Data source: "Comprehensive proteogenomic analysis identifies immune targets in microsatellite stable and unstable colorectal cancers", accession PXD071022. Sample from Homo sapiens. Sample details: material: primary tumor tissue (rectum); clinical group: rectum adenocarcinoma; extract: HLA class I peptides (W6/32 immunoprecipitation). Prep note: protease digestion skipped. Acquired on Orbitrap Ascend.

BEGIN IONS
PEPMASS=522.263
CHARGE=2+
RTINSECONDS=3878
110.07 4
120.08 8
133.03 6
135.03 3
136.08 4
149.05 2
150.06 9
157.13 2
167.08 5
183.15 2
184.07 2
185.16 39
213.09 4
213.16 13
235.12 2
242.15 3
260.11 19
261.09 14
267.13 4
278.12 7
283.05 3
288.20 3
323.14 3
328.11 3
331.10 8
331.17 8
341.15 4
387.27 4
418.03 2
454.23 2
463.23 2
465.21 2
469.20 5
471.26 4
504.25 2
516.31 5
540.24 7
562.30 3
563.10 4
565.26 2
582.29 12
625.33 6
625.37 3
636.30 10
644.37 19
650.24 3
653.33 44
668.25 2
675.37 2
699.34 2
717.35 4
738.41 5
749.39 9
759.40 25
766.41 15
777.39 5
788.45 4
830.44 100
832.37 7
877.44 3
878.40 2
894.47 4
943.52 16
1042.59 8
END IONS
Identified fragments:
* 150.06 = y(1)+
* 278.12 = y(2)+
* 454.23 = b(4)+
* 582.29 = b(5)+
* 653.33 = b(6)+
* 766.41 = b(7)+
* 894.47 = b(8)+
* 260.11 = y(2)-H2O+
* 261.09 = y(2)-NH3+
* 565.26 = b(5)-NH3+
* 636.30 = b(6)-NH3+
* 749.39 = b(7)-NH3+
* 877.44 = b(8)-NH3+
* 183.15 = a(2)+
* 625.33 = a(6)+
* 738.41 = a(7)+
* 323.14 = internal PEN-H2O
* 341.15 = internal PEN
* 469.20 = internal PENQ
* 540.24 = internal PENQA
ID: LPENQAIQM (very high)
Monoisotopic mass: 1042.5117 Da
Source protein: Integrator complex subunit 4 (INTS4, Q96HW7)
Residues: 141-149
Protein's organism: Homo sapiens
Stretches of unproven order: L1-N4